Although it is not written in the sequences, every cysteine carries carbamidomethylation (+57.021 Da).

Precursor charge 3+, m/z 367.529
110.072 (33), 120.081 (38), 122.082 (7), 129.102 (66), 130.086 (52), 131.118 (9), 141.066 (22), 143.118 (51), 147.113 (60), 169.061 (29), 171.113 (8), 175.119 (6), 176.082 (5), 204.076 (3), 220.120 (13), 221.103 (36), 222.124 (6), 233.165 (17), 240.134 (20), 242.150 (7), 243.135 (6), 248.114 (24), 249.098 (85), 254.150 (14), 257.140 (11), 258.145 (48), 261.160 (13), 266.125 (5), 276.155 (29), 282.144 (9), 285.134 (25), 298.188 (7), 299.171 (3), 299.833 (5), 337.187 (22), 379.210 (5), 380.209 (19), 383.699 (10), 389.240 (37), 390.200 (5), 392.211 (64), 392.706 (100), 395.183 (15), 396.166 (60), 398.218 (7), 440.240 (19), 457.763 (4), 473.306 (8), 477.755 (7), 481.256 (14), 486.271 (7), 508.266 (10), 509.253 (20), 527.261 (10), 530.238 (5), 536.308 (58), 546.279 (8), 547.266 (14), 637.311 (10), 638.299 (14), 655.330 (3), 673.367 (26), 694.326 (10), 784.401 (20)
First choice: Q[Deamidated]GLQHFLEK
How sure: 95%
PTMs: deamidation on Q1 | Elemental formula: C50H77N13O15 | Calculated monoisotopic mass: 1099.5662 Da | Matched intensity: 65% | Bond coverage: 7 of 8 | From protein: Sorting nexin-11 (SNX11, Q9Y5W9) | Location: 101-109 | Protein's organism: Homo sapiens | Precursor neutral mass: 1099.565 Da
Ion assignments: Imm-H 110.072 | Imm-F 120.081 | y1-H2O 129.102 | y1-NH3 130.086 | GL-CO internal 143.118 | y1 147.113 | b2-H2O 169.061 | GL internal 171.113 | FL-CO internal 233.165 | LQ internal 242.150 | LE internal 243.135 | HF-CO internal 257.140 | y2-H2O 258.145 | FL internal 261.160 | QH internal 266.125 | y2 276.155 | b3-H2O 282.144 | HF internal 285.134 | GLQ internal 299.171 | y5++ 337.187 | LQH internal 379.210 | y3 389.240 | FLE internal 390.200 | y6-H2O++ 392.211 | y6-NH3++ 392.706 | HFL internal 398.218 | y7++ 457.763 | y8-NH3++ 477.755 | y8++ 486.271 | HFLE internal 527.261 | y4 536.308 | b5-H2O 547.266 | y5 673.367 | b6-H2O 694.326 | y6-NH3 784.401

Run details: Source organism: Homo sapiens. Proteolytic enzyme: trypsin. Tandem mass spectra were obtained by HCD.